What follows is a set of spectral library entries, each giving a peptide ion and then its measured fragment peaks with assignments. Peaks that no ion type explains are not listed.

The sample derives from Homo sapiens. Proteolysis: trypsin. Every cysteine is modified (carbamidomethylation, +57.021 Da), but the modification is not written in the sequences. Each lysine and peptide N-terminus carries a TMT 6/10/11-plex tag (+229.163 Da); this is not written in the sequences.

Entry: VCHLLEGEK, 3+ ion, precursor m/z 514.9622
102.056   188 (immonium E)
110.072   9424 (immonium H)
230.170   5879 (cleaved tag)
298.099   197 (CH internal)
301.243   1206 (a(1))
313.668   1799 (b(3)++)
329.239   2612 (b(1))
376.275   3496 (y(1))
461.276   1234 (a(2))
487.309   234 (y(2)-H2O)
489.269   8530 (b(2))
505.318   861 (y(2))
562.340   5010 (y(3))
598.332   3740 (a(3))
626.328   10000 (b(3))
673.371   1066 (y(4)-H2O)
691.383   5117 (y(4))
739.412   781 (b(4))
804.467   2756 (y(5))
Match confidence: 0.99